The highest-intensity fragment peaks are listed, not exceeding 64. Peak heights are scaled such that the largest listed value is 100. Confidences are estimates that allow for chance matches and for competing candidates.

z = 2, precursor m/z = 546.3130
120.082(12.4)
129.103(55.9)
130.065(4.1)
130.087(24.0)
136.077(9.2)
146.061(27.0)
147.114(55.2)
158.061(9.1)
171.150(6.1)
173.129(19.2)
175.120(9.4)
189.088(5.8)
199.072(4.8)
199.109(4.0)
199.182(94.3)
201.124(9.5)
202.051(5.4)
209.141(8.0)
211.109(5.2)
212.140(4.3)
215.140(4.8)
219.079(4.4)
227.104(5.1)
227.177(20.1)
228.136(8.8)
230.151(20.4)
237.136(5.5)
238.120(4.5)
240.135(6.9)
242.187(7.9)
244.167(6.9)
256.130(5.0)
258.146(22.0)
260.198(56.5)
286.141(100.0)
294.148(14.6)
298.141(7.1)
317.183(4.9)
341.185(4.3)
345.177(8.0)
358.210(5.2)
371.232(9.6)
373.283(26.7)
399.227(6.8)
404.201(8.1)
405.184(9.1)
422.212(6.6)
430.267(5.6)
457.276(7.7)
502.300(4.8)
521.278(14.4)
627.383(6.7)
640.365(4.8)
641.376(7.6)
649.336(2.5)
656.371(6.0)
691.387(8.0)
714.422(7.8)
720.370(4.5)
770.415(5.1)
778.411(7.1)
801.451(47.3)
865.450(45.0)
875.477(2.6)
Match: LISSGIVQM(ox)K
Conf.: very high, 99%
Precursor error: +5.3 ppm
Explained intensity: 51%
Measured neutral mass: 1090.611 Da
Assignments:
147.114  y1
294.148  y2
422.212  y3
521.278  y4
691.387  y6
778.411  y7
865.450  y8
227.177  b2
129.103  y1-H2O
130.087  y1-NH3
230.151  y2-CH4SO
358.210  y3-CH4SO
404.201  y3-H2O
405.184  y3-NH3
627.383  y6-CH4SO
714.422  y7-CH4SO
801.451  y8-CH4SO
199.182  a2
240.135  internal SGI-H2O
258.146  internal SGI
345.177  internal ISSG

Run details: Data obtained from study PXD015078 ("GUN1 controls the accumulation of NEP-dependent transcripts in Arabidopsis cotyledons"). In terms of species, the sample is from Arabidopsis thaliana. The sample: strain: Col-0; genotype: wild type; material: seedlings (cotyledons); treatment: lincomycin; time: 6 days after sowing; extract: soluble protein fraction. The proteins underwent trypsin digestion. Instrument | Q Exactive.